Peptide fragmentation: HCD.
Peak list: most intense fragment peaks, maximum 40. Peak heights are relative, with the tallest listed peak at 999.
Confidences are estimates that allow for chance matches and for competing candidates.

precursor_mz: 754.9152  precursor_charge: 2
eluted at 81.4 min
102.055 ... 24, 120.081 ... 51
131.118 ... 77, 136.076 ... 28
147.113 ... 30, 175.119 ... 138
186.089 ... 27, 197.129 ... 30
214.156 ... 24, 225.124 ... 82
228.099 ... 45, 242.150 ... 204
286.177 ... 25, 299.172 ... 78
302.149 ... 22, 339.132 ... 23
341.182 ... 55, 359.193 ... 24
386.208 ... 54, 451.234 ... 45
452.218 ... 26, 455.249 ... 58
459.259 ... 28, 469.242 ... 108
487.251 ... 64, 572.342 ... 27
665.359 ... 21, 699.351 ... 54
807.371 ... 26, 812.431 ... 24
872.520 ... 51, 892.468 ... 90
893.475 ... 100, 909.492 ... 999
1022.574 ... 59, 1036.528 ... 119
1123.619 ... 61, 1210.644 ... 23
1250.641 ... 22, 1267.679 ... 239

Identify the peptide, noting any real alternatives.
IQGSTIPINQARPN
Conf.: very strong

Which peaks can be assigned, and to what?
y_8 at 909.492 | y_12 at 1267.679 | b_2 at 242.150 | b_5-H2O at 469.242 | y_8-NH3+i at 893.475 | y_8-NH3 at 892.468 | b_2-NH3 at 225.124 | b_3 at 299.172 | b_5 at 487.251 | b_11 at 1123.619 | y_9 at 1022.574 | y_8^2 at 455.249 | y_6 at 699.351 | b_4 at 386.208 | a_5 at 459.259 | QG internal at 186.089 | a_2 at 214.156 | y_7 at 812.431 | GSTI internal at 359.193 | y_11 at 1210.644 | y_12-NH3 at 1250.641

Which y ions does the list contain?
y6, y7, y8, y9, y11 and y12.

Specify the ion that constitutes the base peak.
The annotation at m/z 909.492 is y_8, which stands for the last 8 residues (PINQARPN), charge 1+.

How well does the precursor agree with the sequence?
A theoretical m/z of 754.9126 puts the error at +3.4 ppm.

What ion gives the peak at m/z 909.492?
Identity of m/z 909.492: y_8 - the last 8 residues (PINQARPN), charge 1+.